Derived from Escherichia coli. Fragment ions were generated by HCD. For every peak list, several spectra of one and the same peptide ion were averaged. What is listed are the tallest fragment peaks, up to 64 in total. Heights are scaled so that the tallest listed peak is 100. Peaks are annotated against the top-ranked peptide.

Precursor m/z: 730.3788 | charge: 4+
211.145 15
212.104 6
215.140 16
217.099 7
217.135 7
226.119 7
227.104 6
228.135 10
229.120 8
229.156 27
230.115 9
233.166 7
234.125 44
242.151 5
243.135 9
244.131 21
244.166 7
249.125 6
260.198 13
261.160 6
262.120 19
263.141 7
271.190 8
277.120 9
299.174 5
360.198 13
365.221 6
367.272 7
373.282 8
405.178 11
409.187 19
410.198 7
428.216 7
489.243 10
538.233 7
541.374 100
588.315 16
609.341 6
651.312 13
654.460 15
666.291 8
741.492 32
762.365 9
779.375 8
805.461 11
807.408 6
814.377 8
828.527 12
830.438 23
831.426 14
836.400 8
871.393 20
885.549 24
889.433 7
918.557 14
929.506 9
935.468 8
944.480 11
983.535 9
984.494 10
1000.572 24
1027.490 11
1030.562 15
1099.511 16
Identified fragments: 260.198 = y2 +LK | 373.282 = y3 +L | 541.374 = y5 +PA | 271.190 = y5 2+ | 654.460 = y6 +I | 741.492 = y7 +S | 828.527 = y8 +S | 885.549 = y9 +G | 1000.572 = y10 +D | 262.120 = b2 +NF | 409.187 = b3 +F | 538.233 = b4 +E | 666.291 = b5 +Q | 779.375 = b6 +L | 836.400 = b7 +G | 935.468 = b8 +V | 983.535 = y10-NH3 | 234.125 = a2 | 211.145 = internal IP | 229.120 = internal LD | 242.151 = internal QL | 249.125 = internal FE-CO | 277.120 = internal FE | 299.174 = internal QLG | 405.178 = internal FEQ | 428.216 = internal EQLG | 651.312 = internal PTHLSD | 410.198 = b3 iso1
Suggested sequence: NFFEQLGVPTHLSDYGLDGSSIPALLK (0.99)
Calculated monoisotopic mass: 2917.4862 Da